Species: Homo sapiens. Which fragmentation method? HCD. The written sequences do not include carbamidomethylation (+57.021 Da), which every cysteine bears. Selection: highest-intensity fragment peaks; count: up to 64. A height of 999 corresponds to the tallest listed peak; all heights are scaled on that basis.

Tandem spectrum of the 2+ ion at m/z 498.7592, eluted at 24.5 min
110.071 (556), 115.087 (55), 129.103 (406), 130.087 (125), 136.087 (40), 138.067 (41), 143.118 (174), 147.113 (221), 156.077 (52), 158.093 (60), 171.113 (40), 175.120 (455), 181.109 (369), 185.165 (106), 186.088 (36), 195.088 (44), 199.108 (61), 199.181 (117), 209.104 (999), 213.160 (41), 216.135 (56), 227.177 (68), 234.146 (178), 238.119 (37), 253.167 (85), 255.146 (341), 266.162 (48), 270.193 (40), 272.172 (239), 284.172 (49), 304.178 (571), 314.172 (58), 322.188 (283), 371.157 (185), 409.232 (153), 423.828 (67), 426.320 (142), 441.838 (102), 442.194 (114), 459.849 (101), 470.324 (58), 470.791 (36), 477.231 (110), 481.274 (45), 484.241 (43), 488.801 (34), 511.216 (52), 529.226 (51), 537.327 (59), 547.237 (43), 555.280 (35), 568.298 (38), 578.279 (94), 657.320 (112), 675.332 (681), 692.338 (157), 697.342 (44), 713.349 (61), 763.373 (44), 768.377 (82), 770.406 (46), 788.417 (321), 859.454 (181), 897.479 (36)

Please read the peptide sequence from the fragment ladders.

From precursor m/z 498.7592 and charge 2+, the neutral mass comes to 995.504 Da.

y series (read from the C-terminus; start 19.018, water plus a proton):
y1 147.113: +128.095 = K
y2 234.146: +87.033 = S
y? 477.231: +243.085 = a mass that would fit D + Q, or E + N, or G + W
y? 578.279: +101.048 = T
y? 675.332: +97.053 = P
y? 788.417: +113.085 = L/I
y? 859.454: +71.037 = A
From the last y ion up to MH+: 137.06 = H

b series (read from the N-terminus; start 1.007, a proton):
b2 209.104: +208.097 = a mass that would fit A + H
b3 322.188: +113.084 = L/I
b? 692.338: +370.150 = a gap of unknown composition
b? 763.373: +71.035 = A
Beyond the last b ion, up to the whole peptide (MH+, less water): 215.13 = a mass that would fit K + S

Across the two ladders, b 692.338 to the complement of y 477.231: 172.05 = a mass that would fit D + G

Putting the steps together: HALPT[172.05]ASK. This is not a full sequence. Leu and Ile weigh the same, so both are written L.

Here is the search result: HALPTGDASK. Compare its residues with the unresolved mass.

- GD: calculated 172.048, observed 172.05
Whole peptide: calculated 995.504 Da, measured 995.504.

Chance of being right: 0.99
Fragment ions: 110.071 -> immonium H; 129.103 -> y1-H2O; 130.087 -> y1-NH3; 147.113 -> y1; 171.113 -> int(PT-CO); 181.109 -> a2; 199.108 -> int(PT); 209.104 -> b2; 216.135 -> y2-H2O; 234.146 -> y2; 304.178 -> b3-H2O; 322.188 -> b3; 371.157 -> int(PTGD); 442.194 -> int(PTGDA); 477.231 -> y5; 529.226 -> int(PTGDAS); 578.279 -> y6; 657.320 -> y7-H2O; 675.332 -> y7; 692.338 -> b7; 763.373 -> b8; 770.406 -> y8-H2O; 788.417 -> y8; 859.454 -> y9